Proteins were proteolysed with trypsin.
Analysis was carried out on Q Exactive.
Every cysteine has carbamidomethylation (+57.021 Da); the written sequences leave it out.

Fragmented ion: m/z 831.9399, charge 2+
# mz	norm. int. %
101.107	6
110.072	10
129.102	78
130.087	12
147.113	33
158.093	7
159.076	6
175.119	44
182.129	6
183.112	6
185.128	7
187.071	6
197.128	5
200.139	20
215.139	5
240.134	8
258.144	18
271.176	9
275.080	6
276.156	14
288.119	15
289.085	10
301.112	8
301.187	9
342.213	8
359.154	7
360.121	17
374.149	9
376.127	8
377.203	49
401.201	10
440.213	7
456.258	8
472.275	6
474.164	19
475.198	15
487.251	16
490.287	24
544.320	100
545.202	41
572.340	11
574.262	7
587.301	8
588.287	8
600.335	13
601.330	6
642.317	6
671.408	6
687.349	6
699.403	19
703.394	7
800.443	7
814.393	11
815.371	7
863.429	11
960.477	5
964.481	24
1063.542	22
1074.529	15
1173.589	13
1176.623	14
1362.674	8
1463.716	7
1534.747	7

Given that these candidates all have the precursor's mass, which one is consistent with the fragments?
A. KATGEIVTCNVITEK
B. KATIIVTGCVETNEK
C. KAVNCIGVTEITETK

Candidate A. Counting the matched b and y ions gives 20 for A, 6 for B and 4 for C.

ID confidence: firm
Assignments:
101.107,a1+
129.102,y1-H2O+
130.087,y1-NH3+
147.113,y1+
159.076,int TG
182.129,b2-H2O+
183.112,b2-NH3+
187.071,int GE
197.128,int IT-H2O
200.139,b2+
215.139,int IT
258.144,y2-H2O+
275.080,int CN
276.156,y2+
288.119,int TGE
301.187,b3+
359.154,int ATGE
374.149,int CNV
376.127,int TCN
377.203,y3+
401.201,int TGEI
472.275,y4-H2O+
475.198,int VTCN
487.251,b5+
490.287,y4+
572.340,a6+
587.301,b11++
600.335,b6+
671.408,a7+
699.403,b7+
703.394,y6+
800.443,b8+
863.429,y7+
960.477,b9+
964.481,y8+
1063.542,y9+
1074.529,b10+
1173.589,b11+
1176.623,y10+
1362.674,y12+